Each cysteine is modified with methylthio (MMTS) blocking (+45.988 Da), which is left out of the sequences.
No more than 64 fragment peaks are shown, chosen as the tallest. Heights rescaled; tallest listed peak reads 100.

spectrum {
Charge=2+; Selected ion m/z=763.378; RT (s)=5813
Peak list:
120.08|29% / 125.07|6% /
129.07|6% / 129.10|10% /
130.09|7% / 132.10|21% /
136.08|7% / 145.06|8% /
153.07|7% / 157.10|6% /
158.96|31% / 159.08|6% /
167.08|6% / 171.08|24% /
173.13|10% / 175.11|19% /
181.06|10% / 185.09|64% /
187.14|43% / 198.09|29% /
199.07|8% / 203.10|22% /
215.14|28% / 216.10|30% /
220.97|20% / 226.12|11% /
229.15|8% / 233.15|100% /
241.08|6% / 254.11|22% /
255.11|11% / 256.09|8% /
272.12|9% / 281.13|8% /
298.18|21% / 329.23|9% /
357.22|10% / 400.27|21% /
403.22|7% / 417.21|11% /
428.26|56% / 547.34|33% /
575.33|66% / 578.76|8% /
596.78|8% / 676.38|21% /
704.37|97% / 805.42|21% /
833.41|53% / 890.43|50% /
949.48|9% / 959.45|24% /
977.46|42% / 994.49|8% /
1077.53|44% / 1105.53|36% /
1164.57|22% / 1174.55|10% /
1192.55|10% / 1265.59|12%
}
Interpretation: RSLAFEEGSQSTTI
Match confidence: 99%
Also possible: none
Molecular formula: C64H104N18O25
Explained intensity: 76%
Bond coverage: 11 of 13
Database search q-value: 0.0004
Protein: Serine-protein kinase ATM (ATM, Q13315)
Protein's organism: Homo sapiens
Neutral mass: 1524.741 Da
Marked peaks: y_2 at 233.15, b_6 at 704.37, b_5 at 575.33, int. TT-H2O at 185.09, b_4 at 428.26, b_7 at 833.41, b_8 at 890.43, a_10 at 1077.53, b_9 at 977.46, b_10 at 1105.53, a_5 at 547.34, int. SQ at 216.10, int. SQ-H2O at 198.09, F immonium at 120.08, y_2-H2O at 215.14, b_9-H2O at 959.45, int. TT at 203.10, a_11 at 1164.57, y_1 at 132.10, a_6 at 676.38, a_7 at 805.42, a_4 at 400.27, int. TT-CO at 175.11, y_12-NH3 at 1265.59, b_7++ at 417.21, b_11-H2O at 1174.55, b_11 at 1192.55, b_3 at 357.22, a_9 at 949.48, a_3 at 329.23, int. GS at 145.06, b_11++ at 596.78, y_4-H2O at 403.22

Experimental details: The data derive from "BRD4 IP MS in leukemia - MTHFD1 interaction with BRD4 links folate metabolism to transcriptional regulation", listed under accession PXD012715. The sample was obtained from Homo sapiens. The sample: material: nuclear extract of leukemia cells; treatment: anti-BRD4 pull-down; extract: BRD4 immunopurification, on-bead digest. Digestion: trypsin. Fragmentation: HCD; instrument: Q Exactive.